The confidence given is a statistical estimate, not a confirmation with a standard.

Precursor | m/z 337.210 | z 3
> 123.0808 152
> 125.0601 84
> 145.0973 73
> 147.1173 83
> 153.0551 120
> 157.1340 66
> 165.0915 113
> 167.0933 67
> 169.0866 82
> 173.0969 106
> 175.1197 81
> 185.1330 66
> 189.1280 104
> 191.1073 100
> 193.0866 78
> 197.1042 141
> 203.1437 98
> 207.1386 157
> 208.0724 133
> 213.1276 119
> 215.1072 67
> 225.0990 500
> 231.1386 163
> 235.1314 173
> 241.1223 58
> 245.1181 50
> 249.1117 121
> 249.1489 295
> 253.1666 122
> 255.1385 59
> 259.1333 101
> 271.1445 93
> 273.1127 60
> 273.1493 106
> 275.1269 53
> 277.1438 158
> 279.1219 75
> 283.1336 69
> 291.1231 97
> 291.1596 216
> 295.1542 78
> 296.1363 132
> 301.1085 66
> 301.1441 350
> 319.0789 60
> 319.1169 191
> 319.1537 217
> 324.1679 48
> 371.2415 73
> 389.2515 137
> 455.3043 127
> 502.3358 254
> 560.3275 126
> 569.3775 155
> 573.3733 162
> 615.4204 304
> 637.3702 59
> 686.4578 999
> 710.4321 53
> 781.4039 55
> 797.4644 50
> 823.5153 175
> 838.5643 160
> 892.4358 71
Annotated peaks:
| m/z | ion |
|---|---|
| 389.2515 | y3 |
| 502.3358 | y4 |
| 615.4204 | y5 |
| 686.4578 | y6 |
| 823.5153 | y7 |
| 324.1679 | b3 |
| 371.2415 | y3-H2O |
| 296.1363 | internal SHA |
Match: VSHAIIRTI
P(correct): 0.99
Alternatives: none in contention
Modifications: none
Molecular formula: C45H80N14O12
Explained intensity: 24%
Cleavages seen: 5 of 8
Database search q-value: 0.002
Source protein: tRNA (adenine(58)-N(1))-methyltransferase catalytic subunit TRMT61A (TRMT61A, Q96FX7)
Residues: 117-125
Protein's organism: Homo sapiens
Residues whose order the peaks leave open: V1-S2, R7-I9

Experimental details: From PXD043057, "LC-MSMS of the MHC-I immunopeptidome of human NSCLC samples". The sample originates from Homo sapiens. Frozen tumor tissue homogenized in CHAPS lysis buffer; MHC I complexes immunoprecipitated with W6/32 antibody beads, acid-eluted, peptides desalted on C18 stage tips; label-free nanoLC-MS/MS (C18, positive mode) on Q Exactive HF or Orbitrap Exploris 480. The sample: material: lung tumor tissue; clinical group: non-small cell lung carcinoma; extract: MHC class I immunoprecipitation (W6/32), eluted peptides. Which protease was used? None; the peptides were measured undigested.